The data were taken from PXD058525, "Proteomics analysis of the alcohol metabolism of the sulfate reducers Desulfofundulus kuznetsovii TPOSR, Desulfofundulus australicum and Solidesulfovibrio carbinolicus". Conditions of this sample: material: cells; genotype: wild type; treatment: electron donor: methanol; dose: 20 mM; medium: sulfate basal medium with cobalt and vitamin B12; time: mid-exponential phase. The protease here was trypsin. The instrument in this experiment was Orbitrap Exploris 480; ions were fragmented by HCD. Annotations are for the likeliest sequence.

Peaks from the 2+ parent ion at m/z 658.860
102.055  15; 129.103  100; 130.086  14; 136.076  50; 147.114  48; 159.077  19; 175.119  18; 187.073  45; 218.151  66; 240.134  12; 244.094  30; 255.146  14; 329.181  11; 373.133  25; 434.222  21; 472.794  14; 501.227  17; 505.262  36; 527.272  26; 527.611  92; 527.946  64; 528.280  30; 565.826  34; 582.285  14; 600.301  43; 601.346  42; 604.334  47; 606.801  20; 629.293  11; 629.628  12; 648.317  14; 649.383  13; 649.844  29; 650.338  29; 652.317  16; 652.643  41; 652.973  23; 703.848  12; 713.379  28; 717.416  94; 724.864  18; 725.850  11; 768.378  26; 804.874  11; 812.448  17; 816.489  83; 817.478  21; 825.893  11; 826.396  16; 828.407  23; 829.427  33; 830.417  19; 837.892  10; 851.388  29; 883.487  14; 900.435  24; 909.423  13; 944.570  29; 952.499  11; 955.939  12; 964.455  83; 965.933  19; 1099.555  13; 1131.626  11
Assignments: 147.114 is y1 +K; 218.151 is y2 +A; 434.222 is y4 +SE; 505.262 is y5 +A; 604.334 is y6 +V; 717.416 is y7 +I; 816.489 is y8 +V; 944.570 is y9 +K; 472.794 is y9 2+; 565.826 is y11 2+ +GE; 601.346 is y12 2+ +A; 187.073 is b2 +DA; 244.094 is b3 +G; 373.133 is b4 +E; 501.227 is b5 +K; 600.301 is b6 +V; 713.379 is b7 +I; 812.448 is b8 +V; 883.487 is b9 +A; 1099.555 is b11 +SE; 129.103 is y1-H2O; 130.086 is y1-NH3; 329.181 is y3-H2O; 582.285 is b6-H2O; 952.499 is b10-H2O; 159.077 is a2; 649.844 is prec-H2O 2+; 650.338 is prec-NH3 2+; 102.055 is imm(E)
Candidates:
* DAGEKVIVASEAK - almost certain
Chemical formula: C56H97N15O21
Calculated mass: 1315.6983 Da
Cleavages seen: 11 of 12
Neutral mass: 1315.705 Da